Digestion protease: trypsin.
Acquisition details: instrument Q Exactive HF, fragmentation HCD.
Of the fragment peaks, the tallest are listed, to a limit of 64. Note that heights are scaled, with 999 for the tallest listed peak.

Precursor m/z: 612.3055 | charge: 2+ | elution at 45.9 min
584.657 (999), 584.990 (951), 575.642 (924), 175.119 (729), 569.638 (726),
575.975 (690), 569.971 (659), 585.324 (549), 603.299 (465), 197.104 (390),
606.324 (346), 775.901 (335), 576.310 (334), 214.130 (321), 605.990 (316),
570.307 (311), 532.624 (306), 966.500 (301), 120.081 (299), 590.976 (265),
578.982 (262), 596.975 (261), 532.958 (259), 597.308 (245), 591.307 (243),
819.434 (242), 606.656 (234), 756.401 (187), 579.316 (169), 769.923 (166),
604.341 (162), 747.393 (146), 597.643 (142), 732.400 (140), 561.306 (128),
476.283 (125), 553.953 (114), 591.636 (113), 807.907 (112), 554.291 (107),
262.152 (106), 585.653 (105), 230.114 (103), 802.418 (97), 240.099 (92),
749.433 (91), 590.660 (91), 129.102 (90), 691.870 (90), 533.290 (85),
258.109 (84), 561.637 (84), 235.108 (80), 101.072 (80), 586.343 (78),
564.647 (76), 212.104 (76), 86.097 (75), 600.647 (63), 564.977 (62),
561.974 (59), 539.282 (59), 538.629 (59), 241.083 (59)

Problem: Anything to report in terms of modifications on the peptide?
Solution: No, none to report.

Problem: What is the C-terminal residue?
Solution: Arginine, written R.

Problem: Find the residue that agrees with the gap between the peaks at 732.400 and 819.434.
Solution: Difference 87.034, in line with serine (S) (residue mass 87.032).

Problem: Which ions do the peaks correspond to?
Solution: 175.119 = y1 +R, 262.152 = y2 +S, 476.283 = y4 +TI, 604.341 = y5 +Q, 732.400 = y6 +Q, 819.434 = y7 +S, 966.500 = y8 +F, 258.109 = b2 +QE, 240.099 = b2-H2O, 241.083 = b2-NH3, 101.072 = a1, 230.114 = a2, 603.299 = parent-H2O^2, 86.097 = L/I immonium, 120.081 = F immonium

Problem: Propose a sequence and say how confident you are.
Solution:
1. QEFSQQTISR 99%

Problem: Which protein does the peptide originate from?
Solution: WASH complex subunit 2A (WASHC2A, Q641Q2), residues 48 to 57; it is shared, with other genes numbering 1.

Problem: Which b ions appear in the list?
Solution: b2.